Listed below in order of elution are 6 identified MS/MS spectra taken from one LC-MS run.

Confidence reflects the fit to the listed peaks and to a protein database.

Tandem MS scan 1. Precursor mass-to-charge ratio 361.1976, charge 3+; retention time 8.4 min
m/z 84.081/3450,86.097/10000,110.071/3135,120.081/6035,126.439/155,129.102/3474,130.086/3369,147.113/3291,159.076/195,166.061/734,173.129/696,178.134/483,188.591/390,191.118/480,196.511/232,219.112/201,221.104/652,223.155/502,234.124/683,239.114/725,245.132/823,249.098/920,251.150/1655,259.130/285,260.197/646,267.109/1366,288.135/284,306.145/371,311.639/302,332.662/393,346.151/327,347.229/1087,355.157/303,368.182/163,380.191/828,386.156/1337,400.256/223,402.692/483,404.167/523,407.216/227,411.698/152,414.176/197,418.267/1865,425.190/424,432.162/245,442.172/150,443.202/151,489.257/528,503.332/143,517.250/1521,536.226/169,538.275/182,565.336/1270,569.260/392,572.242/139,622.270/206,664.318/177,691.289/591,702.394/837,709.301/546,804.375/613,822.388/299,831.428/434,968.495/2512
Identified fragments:
immonium K-NH3 84.081
immonium L/I 86.097
immonium H 110.071
immonium F 120.081
y(1)-H2O 129.102
y(1)-NH3 130.086
y(1) 147.113
internal-AS 159.076
internal-FA-CO 191.118
internal-FA 219.112
a(2) 223.155
internal-HE-CO 239.114
internal-HE-H2O 249.098
b(2) 251.150
b(4)(2+) 259.130
y(2) 260.197
internal-HE 267.109
internal-FAS-H2O 288.135
internal-FAS 306.145
b(5)(2+) 332.662
y(3) 347.229
b(6)(2+) 368.182
b(3) 380.191
internal-HEH-H2O 386.156
y(4)-H2O 400.256
b(7)-H2O(2+) 402.692
internal-HEH 404.167
y(7)-H2O(2+) 407.216
b(7)(2+) 411.698
internal-EHF 414.176
y(4) 418.267
internal-HFAS 443.202
a(4) 489.257
b(4) 517.250
y(5) 565.336
b(5) 664.318
y(6) 702.394
b(7)-H2O 804.375
b(7) 822.388
y(7) 831.428
y(8) 968.495
Interpretation: LHEHFASIK
Confidence: 0.99
Other contenders: none
Calculated monoisotopic mass: 1080.5716 Da
Intensity explained: 86%
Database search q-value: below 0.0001
Source protein: Probable 26S proteasome regulatory subunit p27 (SMACR_04845, A0A8S8ZVB1)
Residues: 101-109
Taxon: Sordaria macrospora

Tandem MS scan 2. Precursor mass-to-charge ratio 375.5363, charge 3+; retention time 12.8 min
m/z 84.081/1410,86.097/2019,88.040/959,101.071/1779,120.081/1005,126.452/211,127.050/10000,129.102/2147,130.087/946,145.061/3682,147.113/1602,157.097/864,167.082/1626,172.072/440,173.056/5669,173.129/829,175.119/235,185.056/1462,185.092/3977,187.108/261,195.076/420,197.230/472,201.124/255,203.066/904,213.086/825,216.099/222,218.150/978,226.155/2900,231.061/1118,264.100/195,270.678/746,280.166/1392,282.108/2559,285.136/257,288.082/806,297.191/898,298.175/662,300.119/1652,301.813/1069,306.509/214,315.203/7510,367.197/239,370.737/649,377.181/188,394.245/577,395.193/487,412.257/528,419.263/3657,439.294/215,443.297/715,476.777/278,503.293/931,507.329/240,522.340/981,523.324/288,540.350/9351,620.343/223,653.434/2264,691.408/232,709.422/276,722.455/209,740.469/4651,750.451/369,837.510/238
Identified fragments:
immonium K-NH3 84.081
immonium L/I 86.097
immonium D 88.040
y(1)-H2O 129.102
y(1)-NH3 130.087
a(2) 145.061
y(1) 147.113
internal-PS-CO 157.097
internal-PS-H2O 167.082
b(2) 173.056
internal-PS 185.092
y(2)-NH3 201.124
internal-DD-CO 203.066
internal-DP 213.086
y(2) 218.150
internal-PK 226.155
internal-DD 231.061
y(5)(2+) 270.678
internal-DPS-H2O 282.108
b(3) 288.082
y(3)-H2O 297.191
y(3)-NH3 298.175
internal-DPS 300.119
y(3) 315.203
y(7)(2+) 370.737
internal-PKPA 394.245
y(8)(2+) 419.263
y(4) 443.297
y(9)(2+) 476.777
y(5)-NH3 523.324
y(5) 540.350
y(6) 653.434
y(7)-H2O 722.455
y(7) 740.469
Interpretation: GDDPSLPKPAK
Confidence: 0.99
Other contenders: none
Calculated monoisotopic mass: 1123.5873 Da
Intensity explained: 73%
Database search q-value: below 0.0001
Source protein: BSD domain-containing protein (SMACR_04159, A0A8S8ZNY4)
Residues: 110-120
Taxon: Sordaria macrospora

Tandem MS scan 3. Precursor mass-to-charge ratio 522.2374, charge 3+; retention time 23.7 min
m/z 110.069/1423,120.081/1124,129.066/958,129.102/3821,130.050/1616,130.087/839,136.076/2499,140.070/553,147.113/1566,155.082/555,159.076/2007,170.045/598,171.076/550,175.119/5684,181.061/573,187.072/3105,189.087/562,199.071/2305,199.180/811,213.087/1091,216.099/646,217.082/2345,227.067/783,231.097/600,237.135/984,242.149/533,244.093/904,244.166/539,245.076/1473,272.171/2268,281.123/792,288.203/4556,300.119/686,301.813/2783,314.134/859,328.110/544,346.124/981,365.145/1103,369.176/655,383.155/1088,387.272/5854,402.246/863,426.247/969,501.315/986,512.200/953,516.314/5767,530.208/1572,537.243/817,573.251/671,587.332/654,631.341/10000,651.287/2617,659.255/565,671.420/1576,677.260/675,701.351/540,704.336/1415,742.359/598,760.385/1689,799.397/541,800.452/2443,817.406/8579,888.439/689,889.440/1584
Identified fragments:
internal-AG 129.066
internal-GE-CO 159.076
internal-TS-H2O 171.076
y(1) 175.119
internal-GE 187.072
internal-TS 189.087
internal-SE-H2O 199.071
b(2)-H2O 213.087
internal-SE 217.082
internal-ED-H2O 227.067
b(2) 231.097
internal-ED 245.076
y(2) 288.203
b(3)-H2O 314.134
internal-SEE 346.124
y(3) 387.272
y(4) 516.314
b(5)-H2O 530.208
y(5) 631.341
b(6)-H2O 659.255
b(6) 677.260
y(6) 760.385
y(7)-H2O 799.397
y(7) 817.406
y(8) 888.439
Interpretation: ETTSEEAGEDEVIR
Confidence: 0.99
Other contenders: none
Calculated monoisotopic mass: 1563.6900 Da
Intensity explained: 58%
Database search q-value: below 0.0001
Source protein: Protein required for cell viability (SMACR_02355, A0A8S9A0J6)
Residues: 426-439
Taxon: Sordaria macrospora

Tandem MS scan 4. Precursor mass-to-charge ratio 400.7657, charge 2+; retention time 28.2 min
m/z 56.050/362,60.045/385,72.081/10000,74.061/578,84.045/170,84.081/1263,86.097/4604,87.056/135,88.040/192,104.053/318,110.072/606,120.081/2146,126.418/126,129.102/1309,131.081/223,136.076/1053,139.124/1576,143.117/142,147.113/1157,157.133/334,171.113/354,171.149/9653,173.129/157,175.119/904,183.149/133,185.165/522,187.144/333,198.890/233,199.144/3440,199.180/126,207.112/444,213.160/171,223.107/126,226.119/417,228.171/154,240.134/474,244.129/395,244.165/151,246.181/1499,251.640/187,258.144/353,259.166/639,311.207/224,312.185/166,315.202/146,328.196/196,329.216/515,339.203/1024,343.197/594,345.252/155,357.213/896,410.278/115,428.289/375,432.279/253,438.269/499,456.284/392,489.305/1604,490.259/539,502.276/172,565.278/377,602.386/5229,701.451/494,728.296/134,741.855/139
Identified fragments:
immonium S 60.045
immonium V 72.081
immonium K-NH3 84.081
immonium L/I 86.097
y(1)-H2O 129.102
internal-LG-CO 143.117
y(1) 147.113
internal-LG 171.113
a(2) 171.149
internal-VL-CO 185.165
b(2) 199.144
internal-VL 213.160
internal-GSV-H2O 226.119
y(2)-H2O 228.171
internal-LGS-H2O 240.134
internal-GSV 244.129
y(2) 246.181
internal-LGS 258.144
internal-GSVV 343.197
y(3) 345.252
internal-VLGS 357.213
a(5) 428.289
y(4) 432.279
b(5)-H2O 438.269
b(5) 456.284
y(5) 489.305
y(6) 602.386
y(7) 701.451
Interpretation: VVLGSVVK
Confidence: 0.99
Other contenders: none
Calculated monoisotopic mass: 799.5167 Da
Intensity explained: 76%
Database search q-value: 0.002
Source protein: VWFA domain-containing protein (SMACR_07235, A0A8S8ZRC7)
Residues: 314-321
Taxon: Sordaria macrospora

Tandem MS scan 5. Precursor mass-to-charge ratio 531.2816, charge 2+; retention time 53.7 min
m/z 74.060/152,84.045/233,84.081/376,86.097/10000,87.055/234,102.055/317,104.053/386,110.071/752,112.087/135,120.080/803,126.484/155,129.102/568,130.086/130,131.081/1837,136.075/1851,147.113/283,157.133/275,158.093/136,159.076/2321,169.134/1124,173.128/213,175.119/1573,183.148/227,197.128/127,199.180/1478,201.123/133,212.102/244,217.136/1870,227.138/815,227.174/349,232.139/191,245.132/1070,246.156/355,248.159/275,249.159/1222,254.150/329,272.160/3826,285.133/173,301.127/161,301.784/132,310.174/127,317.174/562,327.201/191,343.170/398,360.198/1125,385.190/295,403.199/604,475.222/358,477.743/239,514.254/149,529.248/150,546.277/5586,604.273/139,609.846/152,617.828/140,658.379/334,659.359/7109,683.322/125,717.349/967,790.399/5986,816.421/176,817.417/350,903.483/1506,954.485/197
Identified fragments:
immonium L/I 86.097
immonium N 87.055
immonium M 104.053
immonium R-NH3 112.087
a(2) 131.081
y(1)-NH3 158.093
b(2) 159.076
y(1) 175.119
internal-LM-CO 217.136
internal-LM 245.132
y(2) 246.156
b(3)-H2O 254.150
b(3) 272.160
internal-WN 301.127
y(3)-NH3 343.170
y(3) 360.198
b(4)-H2O 385.190
b(4) 403.199
y(4)-NH3 529.248
y(4) 546.277
y(5) 659.359
y(6) 790.399
y(7) 903.483
Interpretation: SALMLWNAR
Confidence: 0.99
Other contenders: none
Calculated monoisotopic mass: 1060.5488 Da
Intensity explained: 74%
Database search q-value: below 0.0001
Source protein: FAD-binding PCMH-type domain-containing protein (SMACR_07193, A0A8S8ZNW0)
Residues: 568-576
Taxon: Sordaria macrospora

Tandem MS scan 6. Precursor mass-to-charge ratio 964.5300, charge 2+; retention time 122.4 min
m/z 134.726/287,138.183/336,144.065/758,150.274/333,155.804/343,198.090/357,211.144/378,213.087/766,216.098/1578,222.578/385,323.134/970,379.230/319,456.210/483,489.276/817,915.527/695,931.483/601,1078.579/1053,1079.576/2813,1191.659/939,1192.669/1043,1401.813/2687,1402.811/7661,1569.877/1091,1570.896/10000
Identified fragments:
b(1) 144.065
b(2)-H2O 213.087
internal-PAPL 379.230
b(4) 456.210
y(4) 489.276
y(8) 915.527
y(9) 1078.579
y(10) 1191.659
y(10) 13C 1192.669
y(12) 1401.813
y(14) 1569.877
Interpretation: [Acetyl]-TSQPAPLLYAELLSNIR
Confidence: 0.99
Other contenders: none
Calculated monoisotopic mass: 1927.0415 Da
Intensity explained: 29%
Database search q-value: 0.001
Source protein: Ubiquitin-conjugating enzyme E2C-binding protein (SMACR_00423, A0A8S8ZTA9)
Residues: 2-18
Taxon: Sordaria macrospora

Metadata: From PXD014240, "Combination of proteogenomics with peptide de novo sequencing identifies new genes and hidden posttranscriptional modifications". Origin (species): Sordaria macrospora. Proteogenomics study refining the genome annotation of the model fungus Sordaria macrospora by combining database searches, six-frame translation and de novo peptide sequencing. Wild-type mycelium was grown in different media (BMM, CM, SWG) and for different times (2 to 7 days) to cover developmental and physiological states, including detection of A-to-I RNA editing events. Conditions of this sample: strain: R19027 (wild type); genotype: wild type; genome: PRJNA391581; material: mycelium; time: 7 days; medium: BMM liquid medium; method: trypsin digestion, pH 8. Protease: trypsin.